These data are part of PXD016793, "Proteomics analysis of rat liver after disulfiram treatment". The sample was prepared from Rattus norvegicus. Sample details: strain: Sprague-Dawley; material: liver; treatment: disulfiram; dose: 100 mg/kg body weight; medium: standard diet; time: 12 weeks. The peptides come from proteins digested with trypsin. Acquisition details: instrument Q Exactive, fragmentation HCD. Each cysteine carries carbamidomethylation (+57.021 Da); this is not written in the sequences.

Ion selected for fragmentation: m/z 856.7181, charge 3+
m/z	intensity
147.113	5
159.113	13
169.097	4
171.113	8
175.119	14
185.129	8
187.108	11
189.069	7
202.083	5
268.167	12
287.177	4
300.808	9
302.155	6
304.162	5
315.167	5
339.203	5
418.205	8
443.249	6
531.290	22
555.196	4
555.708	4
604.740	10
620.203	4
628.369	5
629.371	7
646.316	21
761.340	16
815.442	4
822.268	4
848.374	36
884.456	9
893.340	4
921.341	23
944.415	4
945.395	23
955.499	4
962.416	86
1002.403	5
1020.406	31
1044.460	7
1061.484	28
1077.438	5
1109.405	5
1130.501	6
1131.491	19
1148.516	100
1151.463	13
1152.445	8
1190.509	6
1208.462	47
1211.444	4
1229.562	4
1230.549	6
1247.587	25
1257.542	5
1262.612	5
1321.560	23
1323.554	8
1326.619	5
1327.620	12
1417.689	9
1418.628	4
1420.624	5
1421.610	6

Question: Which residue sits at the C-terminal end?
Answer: Residue: arginine (R).

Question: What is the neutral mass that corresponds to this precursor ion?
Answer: 2567.132 Da, the result of (m/z minus 1.00728) times 3.

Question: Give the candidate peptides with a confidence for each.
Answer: YM(ox)N(deam)GHSDVVMGLVSVNSDDLNER [0.90]

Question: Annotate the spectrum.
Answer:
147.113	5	none
159.113	13	int(VS-CO)
169.097	4	int(VS-H2O)
171.113	8	int(GL)
175.119	14	y1
185.129	8	none
187.108	11	int(VS)
189.069	7	int(MG)
202.083	5	int(NS)
268.167	12	none
287.177	4	none
300.808	9	none
302.155	6	int(MGL)
304.162	5	y2
315.167	5	none
339.203	5	none
418.205	8	y3
443.249	6	none
531.290	22	y4
555.196	4	none
555.708	4	none
604.740	10	b11^2
620.203	4	none
628.369	5	none
629.371	7	none
646.316	21	y5
761.340	16	y6
815.442	4	none
822.268	4	b7
848.374	36	y7
884.456	9	none
893.340	4	a8
921.341	23	b8
944.415	4	y8-H2O
945.395	23	y8-NH3
955.499	4	none
962.416	86	y8
1002.403	5	b9-H2O
1020.406	31	b9
1044.460	7	y9-NH3
1061.484	28	y9
1077.438	5	none
1109.405	5	none
1130.501	6	y10-H2O
1131.491	19	y10-NH3
1148.516	100	y10
1151.463	13	none
1152.445	8	none
1190.509	6	none
1208.462	47	b11
1211.444	4	none
1229.562	4	none
1230.549	6	y11-NH3
1247.587	25	y11
1257.542	5	none
1262.612	5	none
1321.560	23	b12
1323.554	8	none
1326.619	5	none
1327.620	12	none
1417.689	9	y13
1418.628	4	none
1420.624	5	b13
1421.610	6	none

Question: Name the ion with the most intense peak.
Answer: The peak at m/z 1148.516 comes from y10, that is, the last 10 residues (SVNSDDLNER), charge 1+.

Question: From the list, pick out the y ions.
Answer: y1, y2, y3, y4, y5, y6, y7, y8, y9, y10, y11 and y13.